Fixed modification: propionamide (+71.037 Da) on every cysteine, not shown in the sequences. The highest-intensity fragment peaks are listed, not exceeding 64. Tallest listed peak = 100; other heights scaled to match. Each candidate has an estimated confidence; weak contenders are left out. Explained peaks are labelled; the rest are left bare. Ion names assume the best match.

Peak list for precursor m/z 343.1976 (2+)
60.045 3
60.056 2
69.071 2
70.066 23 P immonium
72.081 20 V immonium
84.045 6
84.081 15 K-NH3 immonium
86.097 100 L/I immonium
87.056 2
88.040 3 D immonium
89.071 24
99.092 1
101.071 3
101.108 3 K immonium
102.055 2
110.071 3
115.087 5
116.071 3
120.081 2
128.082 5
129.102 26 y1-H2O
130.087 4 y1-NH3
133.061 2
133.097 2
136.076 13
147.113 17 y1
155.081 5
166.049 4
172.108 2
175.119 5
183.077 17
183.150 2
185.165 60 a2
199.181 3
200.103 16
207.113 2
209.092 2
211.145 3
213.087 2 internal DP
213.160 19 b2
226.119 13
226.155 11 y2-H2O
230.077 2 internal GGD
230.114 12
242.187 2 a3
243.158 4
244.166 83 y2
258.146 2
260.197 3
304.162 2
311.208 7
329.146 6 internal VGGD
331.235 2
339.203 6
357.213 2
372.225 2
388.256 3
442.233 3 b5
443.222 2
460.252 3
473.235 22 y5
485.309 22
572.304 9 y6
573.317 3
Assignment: IVGGDPK [85%]
PTMs: none
Theoretical neutral mass: 684.3806 Da
Bond coverage: 4 of 6
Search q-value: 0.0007
Taxon: Bos taurus
Neutral mass: 684.381 Da
Residues the ladder does not order: G3-D5

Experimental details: Source organism: Bos taurus. The sample: strain: German Holstein; material: kidney cortex and medulla; medium: total mixed ration, 15% crude protein. Digested with trypsin. Instrument = Q Exactive HF.